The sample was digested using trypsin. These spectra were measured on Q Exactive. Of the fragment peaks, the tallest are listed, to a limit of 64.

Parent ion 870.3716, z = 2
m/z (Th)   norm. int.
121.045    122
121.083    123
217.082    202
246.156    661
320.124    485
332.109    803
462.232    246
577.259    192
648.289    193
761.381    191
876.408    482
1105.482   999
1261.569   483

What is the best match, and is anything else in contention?
SEDFGVNDDLADTDAR
ID confidence: secure
Also possible: none close

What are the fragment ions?
246.16: y2
462.23: y4
577.26: y5
761.38: y7
876.41: y8
1105.48: y10
1261.57: y12
217.08: b2
332.11: b3
320.12: int DFG